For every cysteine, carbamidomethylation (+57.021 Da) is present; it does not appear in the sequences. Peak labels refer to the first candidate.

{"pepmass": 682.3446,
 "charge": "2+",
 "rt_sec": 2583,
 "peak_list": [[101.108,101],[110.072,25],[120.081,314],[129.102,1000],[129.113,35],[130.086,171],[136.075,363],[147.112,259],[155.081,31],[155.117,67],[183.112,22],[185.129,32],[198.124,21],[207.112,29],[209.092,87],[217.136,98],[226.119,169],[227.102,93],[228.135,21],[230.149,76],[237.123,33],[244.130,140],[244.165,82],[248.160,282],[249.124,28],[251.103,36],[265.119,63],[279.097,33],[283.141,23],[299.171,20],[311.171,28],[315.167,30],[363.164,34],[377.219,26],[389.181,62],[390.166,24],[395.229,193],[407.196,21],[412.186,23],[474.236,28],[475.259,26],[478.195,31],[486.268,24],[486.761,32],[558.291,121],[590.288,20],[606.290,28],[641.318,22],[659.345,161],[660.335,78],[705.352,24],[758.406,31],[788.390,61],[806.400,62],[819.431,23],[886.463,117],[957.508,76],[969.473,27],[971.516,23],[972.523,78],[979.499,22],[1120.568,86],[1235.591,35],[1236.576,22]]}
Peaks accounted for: a1 = 101.108; F immonium = 120.081; y1-18 = 129.102; y1-17 = 130.086; Y immonium = 136.075; y1 = 147.112; b2-18 = 226.119; b2-17 = 227.102; int(GAV) = 228.135; y2-18 = 230.149; int(TY-28) = 237.123; b2 = 244.130; y2 = 248.160; int(FT) = 249.124; int(DY-28) = 251.103; int(TY) = 265.119; int(DY) = 279.097; int(AGAV) = 299.171; int(YAGA) = 363.164; y3-18 = 377.219; b3-18 = 389.181; b3-17 = 390.166; y3 = 395.229; b3 = 407.196; int(TYF) = 412.186; y4 = 558.291; b6 = 606.290; y5-18 = 641.318; y5 = 659.345; b7 = 705.352; y6 = 758.406; b8-18 = 788.390; b8 = 806.400; y8 = 886.463; y9 = 957.508; b9 = 969.473; y10 = 1120.568; y11 = 1235.591
Possible peptides:
* KDYAGAVTYFTK (90%)
Chemical formula: C64H94N14O19; Bonds covered: 10 of 11; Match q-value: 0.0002; Protein: Tetratricopeptide repeat-containing protein (SAMN04488557_2848, A0A1I7NQG7); Residues: 394-405; Precursor neutral mass: 1362.675 Da

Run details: Material from Hyphomicrobium sp. MC8b was analysed. Sample details: strain: MC8b; material: cells; medium: mineral minimal medium; time: exponential phase; genome: PRJEB40967. The protease used was trypsin. Instrument: Q Exactive HF.